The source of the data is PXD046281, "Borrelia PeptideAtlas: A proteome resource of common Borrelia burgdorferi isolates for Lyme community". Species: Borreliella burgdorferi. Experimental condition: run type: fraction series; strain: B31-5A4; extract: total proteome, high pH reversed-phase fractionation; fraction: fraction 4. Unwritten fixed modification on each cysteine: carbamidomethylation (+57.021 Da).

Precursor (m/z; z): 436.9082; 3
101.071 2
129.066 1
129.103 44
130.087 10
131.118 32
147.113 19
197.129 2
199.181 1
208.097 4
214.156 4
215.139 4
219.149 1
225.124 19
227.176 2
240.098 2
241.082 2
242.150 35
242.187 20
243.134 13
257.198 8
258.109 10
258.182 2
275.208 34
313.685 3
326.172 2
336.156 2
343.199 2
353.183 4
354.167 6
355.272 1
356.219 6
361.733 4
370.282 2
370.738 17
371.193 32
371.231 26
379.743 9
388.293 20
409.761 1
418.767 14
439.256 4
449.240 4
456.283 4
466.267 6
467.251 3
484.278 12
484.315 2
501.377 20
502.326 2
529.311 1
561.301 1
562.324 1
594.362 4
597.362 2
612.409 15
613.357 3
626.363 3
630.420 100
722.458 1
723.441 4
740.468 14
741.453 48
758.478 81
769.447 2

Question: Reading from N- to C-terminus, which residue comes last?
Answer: Leucine or isoleucine, L/I.

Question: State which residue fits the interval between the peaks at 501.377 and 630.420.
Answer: Subtraction gives 129.043, which matches the residue mass of glutamate (E) (129.043).

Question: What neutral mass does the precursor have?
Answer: 1307.703 Da = 3 × (m/z − 1.00728).

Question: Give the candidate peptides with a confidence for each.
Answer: [-18.0106]-EIYYQEIKKI
Confidence: very likely, 90%
Not ruled out: none

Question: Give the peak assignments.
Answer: 101.071 [imm(Q)] | 197.129 [a2] | 215.139 [internal-EI-28] | 225.124 [b2] | 240.098 [internal-QE-18] | 242.187 [y2-18] | 243.134 [internal-EI] | 257.198 [internal-KK] | 258.109 [internal-QE] | 353.183 [internal-QEI-18] | 370.282 [y3-18] | 370.738 [y6-18^2+] | 371.193 [internal-QEI] | 371.231 [y6-17^2+] | 379.743 [y6^2+] | 388.293 [y3] | 501.377 [y4] | 612.409 [y5-18] | 630.420 [y5] | 740.468 [y6-18] | 741.453 [y6-17] | 758.478 [y6]

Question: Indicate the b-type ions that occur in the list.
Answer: b2.